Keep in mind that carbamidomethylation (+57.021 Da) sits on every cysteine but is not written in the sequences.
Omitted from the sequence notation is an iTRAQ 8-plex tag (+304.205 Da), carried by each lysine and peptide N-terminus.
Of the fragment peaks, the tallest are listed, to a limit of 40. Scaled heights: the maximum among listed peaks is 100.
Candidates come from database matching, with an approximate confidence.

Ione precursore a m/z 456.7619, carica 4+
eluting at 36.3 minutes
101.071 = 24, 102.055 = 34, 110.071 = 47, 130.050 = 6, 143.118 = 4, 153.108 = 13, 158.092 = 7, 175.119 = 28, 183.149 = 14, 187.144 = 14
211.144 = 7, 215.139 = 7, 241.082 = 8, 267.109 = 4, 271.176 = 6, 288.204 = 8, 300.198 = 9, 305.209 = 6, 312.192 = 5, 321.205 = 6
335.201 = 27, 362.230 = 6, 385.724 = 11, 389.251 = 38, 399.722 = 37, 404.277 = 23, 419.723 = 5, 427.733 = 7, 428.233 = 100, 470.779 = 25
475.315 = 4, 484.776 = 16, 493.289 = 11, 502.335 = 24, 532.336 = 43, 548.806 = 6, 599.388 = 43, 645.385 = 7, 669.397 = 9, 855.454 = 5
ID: VQHEGLQEPLTLR - near certain
Mods: only the fixed ones | Share of listed intensity explained: 84% | Measured neutral mass: 1823.018 Da
Peak labels: 175.119 = y1; 288.204 = y2; 389.251 = y3; 502.335 = y4; 599.388 = y5; 300.198 = y5++; 404.277 = b1; 532.336 = b2; 669.397 = b3; 335.201 = b3++; 399.722 = b4++; 855.454 = b5; 428.233 = b5++; 484.776 = b6++; 548.806 = b7++; 158.092 = y1-NH3; 271.176 = y2-NH3; 419.723 = b5-NH3++; 183.149 = PL-CO internal; 187.144 = LT-CO internal; 211.144 = PL internal; 215.139 = LT internal; 267.109 = HE internal; 312.192 = PLT internal; 101.071 = imm. Q; 102.055 = imm. E; 110.071 = imm. H

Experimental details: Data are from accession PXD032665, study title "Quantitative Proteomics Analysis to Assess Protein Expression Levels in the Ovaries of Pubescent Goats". The material is from Capra hircus. Recorded for this sample: strain: Anhui white goat; material: ovary; itraq mix: prepubertal and pubertal ovaries. Proteins were proteolysed with trypsin. What were the spectra measured on? Q Exactive HF.